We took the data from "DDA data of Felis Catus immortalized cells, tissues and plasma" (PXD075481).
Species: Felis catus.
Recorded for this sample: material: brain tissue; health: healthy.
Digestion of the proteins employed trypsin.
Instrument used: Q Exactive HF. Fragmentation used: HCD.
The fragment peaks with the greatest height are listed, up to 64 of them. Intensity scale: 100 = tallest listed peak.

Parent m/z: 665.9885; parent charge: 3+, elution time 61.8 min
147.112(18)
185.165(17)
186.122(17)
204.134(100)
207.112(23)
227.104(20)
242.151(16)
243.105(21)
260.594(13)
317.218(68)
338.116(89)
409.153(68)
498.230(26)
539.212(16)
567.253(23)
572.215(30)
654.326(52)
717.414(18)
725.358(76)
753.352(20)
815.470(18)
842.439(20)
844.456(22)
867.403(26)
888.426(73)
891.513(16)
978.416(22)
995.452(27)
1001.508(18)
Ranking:
- KDHADVSNQLYACYAIGK (confidence 0.99)
Molecular formula: C87H134N24O28S
Matched intensity: 73%
Source protein: V-type proton ATPase subunit B, brain isoform (PGM1, A0ABI7ZMF7)
Taxon: Felis catus
Observed mass: 1994.944 Da
Order not fixed by the main ion series: K1-D5, V6-S7, N8-Q9, C13-A15
Annotated peaks: y1 = 147.112, y2 = 204.134, y3 = 317.218, y6 = 654.326, y7 = 725.358, y8 = 888.426, y9 = 1001.508, b5 = 567.253, b7 = 753.352, b9 = 995.452, b9^2+ = 498.230, y2-H2O = 186.122, b2-NH3 = 227.104, int QL = 242.151, int YAC = 338.116, int ACYA = 409.153